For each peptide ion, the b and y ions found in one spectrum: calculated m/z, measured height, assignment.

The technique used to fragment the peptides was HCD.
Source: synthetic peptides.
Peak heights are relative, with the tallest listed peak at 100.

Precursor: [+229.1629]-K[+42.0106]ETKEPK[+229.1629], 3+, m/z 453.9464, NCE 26
237.168 / 11 <y2 2+>, 365.737 / 2 <y4 2+>, 376.276 / 10 <y1>, 379.734 / 28 <b4 2+>
444.255 / 68 <b5 2+>, 473.328 / 100 <y2>, 492.782 / 1 <b6 2+>, 602.371 / 11 <y3>
758.461 / 1 <b4>, 887.504 / 2 <b5>

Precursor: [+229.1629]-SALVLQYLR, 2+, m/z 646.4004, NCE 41
175.119 / 72 <y1>, 288.203 / 9 <y2>, 317.202 / 24 <b1>, 388.239 / 34 <b2>
451.266 / 6 <y3>, 501.323 / 69 <b3>, 579.325 / 7 <y4>, 600.392 / 100 <b4>
692.409 / 10 <y5>, 713.476 / 47 <b5>, 791.477 / 11 <y6>, 841.534 / 34 <b6>
904.561 / 13 <y7>, 975.599 / 15 <y8>, 1004.598 / 7 <b7>

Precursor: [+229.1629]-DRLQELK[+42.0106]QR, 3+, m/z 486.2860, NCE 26
175.119 / 51 <y1>, 251.153 / 30 <b2 2+>, 303.178 / 22 <y2>, 345.197 / 18 <b1>
436.245 / 33 <b5 2+>, 473.283 / 49 <y3>, 478.780 / 15 <y7 2+>, 492.787 / 30 <b6 2+>
501.298 / 39 <b2>, 556.830 / 37 <y8 2+>, 577.840 / 82 <b7 2+>, 586.367 / 84 <y4>
641.869 / 100 <b8 2+>, 715.410 / 45 <y5>

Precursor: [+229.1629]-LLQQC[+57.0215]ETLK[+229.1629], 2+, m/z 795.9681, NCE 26
343.254 / 100 <b1>, 376.276 / 83 <y1>, 456.338 / 84 <b2>, 489.360 / 27 <y2>
584.397 / 61 <b3>, 590.407 / 47 <y3>, 624.845 / 5 <y8 2+>, 712.456 / 37 <b4>
719.450 / 23 <y4>, 872.486 / 18 <b5>, 879.481 / 54 <y5>, 1001.529 / 35 <b6>
1007.539 / 57 <y6>, 1102.576 / 27 <b7>, 1135.598 / 63 <y7>, 1215.661 / 40 <b8>
1248.682 / 78 <y8>

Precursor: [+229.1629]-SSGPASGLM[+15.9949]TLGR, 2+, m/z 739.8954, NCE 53
175.119 / 100 <y1>, 232.140 / 15 <y2>, 317.202 / 58 <b1>, 345.224 / 57 <y3>
404.234 / 40 <b2>, 446.272 / 17 <y4>, 461.256 / 86 <b3>, 558.308 / 12 <b4>
629.346 / 32 <b5>, 716.378 / 28 <b6>, 773.399 / 57 <b7>, 886.483 / 9 <b8>

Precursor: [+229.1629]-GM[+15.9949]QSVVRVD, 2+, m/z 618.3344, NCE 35
134.045 / 11 <y1>, 233.113 / 20 <y2>, 287.192 / 15 <b1>, 389.214 / 11 <y3>
434.227 / 4 <b2>, 488.283 / 20 <y4>, 502.281 / 100 <b7 2+>, 551.816 / 30 <b8 2+>
562.286 / 4 <b3>, 587.351 / 37 <y5>, 649.318 / 13 <b4>, 674.383 / 15 <y6>
748.386 / 33 <b5>, 802.442 / 17 <y7>, 847.455 / 9 <b6>

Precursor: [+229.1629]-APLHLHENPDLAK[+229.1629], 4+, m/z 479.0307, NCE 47
224.160 / 2 <y2 2+>, 300.187 / 2 <b6 3+>, 301.207 / 73 <b1>, 324.705 / 46 <b4 2+>
343.201 / 1 <b7 3+>, 376.276 / 100 <y1>, 381.247 / 10 <b5 2+>, 398.260 / 19 <b2>
447.313 / 99 <y2>, 449.777 / 20 <b6 2+>, 511.344 / 92 <b3>, 514.298 / 17 <b7 2+>
560.397 / 26 <y3>, 571.319 / 16 <b8 2+>, 619.846 / 1 <b9 2+>, 648.403 / 83 <b4>
675.424 / 6 <y4>, 677.359 / 2 <b10 2+>, 761.487 / 51 <b5>

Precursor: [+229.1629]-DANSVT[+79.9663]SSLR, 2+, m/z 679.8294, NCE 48
175.119 / 100 <y1>, 288.203 / 14 <y2>, 322.144 / 1 <y5 2+>, 345.197 / 66 <b1>
375.235 / 8 <y3>, 416.234 / 26 <b2>, 462.267 / 16 <y4>, 530.277 / 58 <b3>
617.309 / 52 <b4>, 716.378 / 7 <b5>